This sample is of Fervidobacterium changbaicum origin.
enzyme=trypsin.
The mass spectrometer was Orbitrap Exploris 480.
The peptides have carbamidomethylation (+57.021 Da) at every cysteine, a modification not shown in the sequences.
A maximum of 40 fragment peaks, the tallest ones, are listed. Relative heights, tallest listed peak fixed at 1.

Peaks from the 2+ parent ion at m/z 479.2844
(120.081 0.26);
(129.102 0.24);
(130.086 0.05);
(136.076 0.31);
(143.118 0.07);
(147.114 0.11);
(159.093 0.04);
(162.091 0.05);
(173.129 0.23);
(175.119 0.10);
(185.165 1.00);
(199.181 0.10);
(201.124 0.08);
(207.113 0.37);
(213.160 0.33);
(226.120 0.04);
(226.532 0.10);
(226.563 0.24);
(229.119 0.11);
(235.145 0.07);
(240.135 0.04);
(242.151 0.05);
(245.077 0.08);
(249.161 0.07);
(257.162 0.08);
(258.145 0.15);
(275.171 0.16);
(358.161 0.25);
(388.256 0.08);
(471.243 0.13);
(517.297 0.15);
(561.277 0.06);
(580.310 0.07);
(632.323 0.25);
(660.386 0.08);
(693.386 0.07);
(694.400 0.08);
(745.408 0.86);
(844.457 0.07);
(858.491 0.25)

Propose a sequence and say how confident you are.
VLLDELQK, 99%

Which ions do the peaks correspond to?
a2	185.165
y6	745.408
b2	213.160
y5	632.323
y7	858.491
internal-LDE	358.161
y1-H2O	129.102
y2	275.171
y2-NH3	258.145
y4	517.297
internal-LLDE	471.243
y1	147.114
internal-LD	229.119
y3	388.256
internal-LD-CO	201.124
internal-DE	245.077
y2-H2O	257.162
internal-LQ	242.151
y1-NH3	130.086

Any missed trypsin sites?
No, none.